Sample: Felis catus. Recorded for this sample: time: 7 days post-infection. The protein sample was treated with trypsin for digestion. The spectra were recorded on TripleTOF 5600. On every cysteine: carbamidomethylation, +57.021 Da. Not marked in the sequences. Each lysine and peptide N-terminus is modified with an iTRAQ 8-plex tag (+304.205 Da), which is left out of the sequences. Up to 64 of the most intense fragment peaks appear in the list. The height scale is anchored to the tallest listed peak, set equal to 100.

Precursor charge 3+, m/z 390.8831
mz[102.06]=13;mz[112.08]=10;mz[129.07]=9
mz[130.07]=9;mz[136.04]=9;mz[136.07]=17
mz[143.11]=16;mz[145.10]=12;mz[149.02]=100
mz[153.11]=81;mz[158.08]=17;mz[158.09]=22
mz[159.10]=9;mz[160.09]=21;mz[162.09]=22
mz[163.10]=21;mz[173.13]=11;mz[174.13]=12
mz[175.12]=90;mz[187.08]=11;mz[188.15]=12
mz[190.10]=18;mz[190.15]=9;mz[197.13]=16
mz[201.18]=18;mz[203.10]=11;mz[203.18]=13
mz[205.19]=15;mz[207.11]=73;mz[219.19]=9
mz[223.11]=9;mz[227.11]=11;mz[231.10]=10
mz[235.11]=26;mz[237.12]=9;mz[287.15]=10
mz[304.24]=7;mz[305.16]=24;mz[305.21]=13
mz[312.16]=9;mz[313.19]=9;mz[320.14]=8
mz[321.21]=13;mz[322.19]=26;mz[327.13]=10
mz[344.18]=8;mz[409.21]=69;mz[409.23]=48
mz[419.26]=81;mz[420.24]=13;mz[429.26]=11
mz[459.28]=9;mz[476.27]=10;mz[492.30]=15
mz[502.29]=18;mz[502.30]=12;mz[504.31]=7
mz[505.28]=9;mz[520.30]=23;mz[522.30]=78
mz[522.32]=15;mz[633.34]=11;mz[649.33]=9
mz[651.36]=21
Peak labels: immonium E (102.06); y1-17 (158.09); y1 (175.12); y2-17 (305.16); cleaved tag (305.21); y2 (322.19); internal-TEI (344.18); y3 (409.21); b1 (419.26); b2-18 (502.29); y4-17 (505.28); b2 (520.30); y4 (522.30); y5-18 (633.34)
Putative peptide: NTEISFR (confidence 99%)
Chemical formula: C44[13C]7H83N14[15N]O16
Monoisotopic mass: 1169.6347 Da
Precursor mass error: -6.2 ppm
Cleavages seen: 6 of 6
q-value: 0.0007
From protein: Cytosolic fatty-acid binding proteins domain-containing protein (FABP4, A0ABI7W7X0)
Protein positions: 60-66
Species: Felis catus
Precursor neutral mass: 1169.627 Da
Residues whose order the peaks leave open: none